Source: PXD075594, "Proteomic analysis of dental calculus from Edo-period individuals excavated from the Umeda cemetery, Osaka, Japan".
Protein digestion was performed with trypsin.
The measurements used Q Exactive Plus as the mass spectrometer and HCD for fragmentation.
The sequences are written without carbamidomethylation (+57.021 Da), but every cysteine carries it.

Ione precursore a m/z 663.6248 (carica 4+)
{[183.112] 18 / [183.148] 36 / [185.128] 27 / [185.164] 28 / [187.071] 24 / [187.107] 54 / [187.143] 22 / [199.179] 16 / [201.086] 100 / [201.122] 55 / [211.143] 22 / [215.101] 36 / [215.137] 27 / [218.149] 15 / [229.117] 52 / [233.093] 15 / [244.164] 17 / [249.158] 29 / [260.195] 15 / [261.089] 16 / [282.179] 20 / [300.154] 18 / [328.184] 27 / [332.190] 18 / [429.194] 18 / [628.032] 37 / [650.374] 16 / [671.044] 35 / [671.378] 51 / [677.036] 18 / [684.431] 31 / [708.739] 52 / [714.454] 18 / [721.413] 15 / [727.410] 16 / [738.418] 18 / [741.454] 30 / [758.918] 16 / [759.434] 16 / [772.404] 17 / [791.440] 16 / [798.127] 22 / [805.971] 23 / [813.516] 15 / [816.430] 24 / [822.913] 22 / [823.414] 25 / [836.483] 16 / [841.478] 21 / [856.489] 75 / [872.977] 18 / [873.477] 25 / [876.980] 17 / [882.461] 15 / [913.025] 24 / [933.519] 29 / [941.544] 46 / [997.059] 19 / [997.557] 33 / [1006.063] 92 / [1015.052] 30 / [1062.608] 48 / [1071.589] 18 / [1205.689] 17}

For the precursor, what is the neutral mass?
From (m/z − 1.00728) × 4 we get 2650.470 Da.

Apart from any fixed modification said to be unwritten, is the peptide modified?
No.

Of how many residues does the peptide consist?
Number of residues: 25.

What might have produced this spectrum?
AEIDVLEGLTENPKRPFVVVLGGAK [0.99]

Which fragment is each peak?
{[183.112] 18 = ? / [183.148] 36 = ? / [185.128] 27 = ? / [185.164] 28 = ? / [187.071] 24 = int. EG / [187.107] 54 = int. DV-CO / [187.143] 22 = int. LT-CO / [199.179] 16 = ? / [201.086] 100 = b2 / [201.122] 55 = y2-NH3 / [211.143] 22 = ? / [215.101] 36 = int. DV / [215.137] 27 = int. LT / [218.149] 15 = y2 / [229.117] 52 = int. ID / [233.093] 15 = ? / [244.164] 17 = ? / [249.158] 29 = ? / [260.195] 15 = ? / [261.089] 16 = ? / [282.179] 20 = ? / [300.154] 18 = int. LEG / [328.184] 27 = int. IDV / [332.190] 18 = y4 / [429.194] 18 = b4 / [628.032] 37 = y18+++ / [650.374] 16 = ? / [671.044] 35 = y19+++ / [671.378] 51 = y19+++ M+1 / [677.036] 18 = ? / [684.431] 31 = y13++ / [708.739] 52 = y20+++ / [714.454] 18 = ? / [721.413] 15 = ? / [727.410] 16 = ? / [738.418] 18 = ? / [741.454] 30 = y14++ / [758.918] 16 = ? / [759.434] 16 = ? / [772.404] 17 = ? / [791.440] 16 = ? / [798.127] 22 = ? / [805.971] 23 = y15++ / [813.516] 15 = ? / [816.430] 24 = ? / [822.913] 22 = ? / [823.414] 25 = ? / [836.483] 16 = ? / [841.478] 21 = ? / [856.489] 75 = y16++ / [872.977] 18 = ? / [873.477] 25 = ? / [876.980] 17 = ? / [882.461] 15 = ? / [913.025] 24 = y17++ / [933.519] 29 = ? / [941.544] 46 = y18++ / [997.059] 19 = y19-H2O++ / [997.557] 33 = y19-NH3++ / [1006.063] 92 = y19++ / [1015.052] 30 = ? / [1062.608] 48 = y20++ / [1071.589] 18 = ? / [1205.689] 17 = ?}